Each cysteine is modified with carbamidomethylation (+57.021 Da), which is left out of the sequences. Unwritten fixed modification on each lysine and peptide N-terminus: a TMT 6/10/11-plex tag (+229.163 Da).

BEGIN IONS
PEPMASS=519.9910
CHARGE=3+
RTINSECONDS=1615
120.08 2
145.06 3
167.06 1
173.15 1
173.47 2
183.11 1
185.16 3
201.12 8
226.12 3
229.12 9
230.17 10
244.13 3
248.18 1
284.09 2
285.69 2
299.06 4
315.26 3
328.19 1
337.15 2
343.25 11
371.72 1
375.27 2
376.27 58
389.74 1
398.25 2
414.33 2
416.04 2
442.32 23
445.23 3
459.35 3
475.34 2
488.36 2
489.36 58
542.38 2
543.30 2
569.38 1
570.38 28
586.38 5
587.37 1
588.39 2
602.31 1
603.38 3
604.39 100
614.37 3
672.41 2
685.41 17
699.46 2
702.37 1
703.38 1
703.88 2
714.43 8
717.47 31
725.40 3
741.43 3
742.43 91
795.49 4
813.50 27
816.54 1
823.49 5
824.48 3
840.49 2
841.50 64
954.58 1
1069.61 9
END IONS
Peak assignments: 604.39 [y3] | 742.43 [b5] | 841.50 [b6] | 489.36 [y2] | 376.27 [y1] | 717.47 [y4] | 570.38 [b3] | 813.50 [a6] | 442.32 [b2] | 685.41 [b4] | 343.25 [b1] | 230.17 [tag ion] | 229.12 [int. ID] | 1069.61 [b8] | 201.12 [int. ID-CO] | 714.43 [a5] | 586.38 [y3-H2O] | 823.49 [b6-H2O] | 824.48 [b6-NH3] | 725.40 [b5-NH3] | 315.26 [a1] | 542.38 [a3] | 699.46 [y4-H2O] | 414.33 [a2] | 954.58 [b7] | 328.19 [int. VID] | 816.54 [y5]
Best match: LVQN(+0.98)GVIDLK
Assignment confidence: confident
Modifications: deamidation on N4; Mass error: -2.0 ppm; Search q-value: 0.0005; Source protein: L-arabinitol 4-dehydrogenase (CTHT_0058340, G0SCT3); Species: Chaetomium thermophilum; Precursor neutral mass: 1556.951 Da; Stretches of unproven order: none

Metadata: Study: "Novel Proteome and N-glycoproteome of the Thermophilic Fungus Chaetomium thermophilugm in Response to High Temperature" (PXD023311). Sample: Thermochaetoides thermophila. Conditions of this sample: strain: CGMCC 3.17990; material: mycelium; medium: CCM medium; time: 3 days growth; temperature: 30, 50 and 55 °C mixed in one TMT set; fraction: 4. The digestion used trypsin. The measurements used Q Exactive Plus as the mass spectrometer and HCD for fragmentation.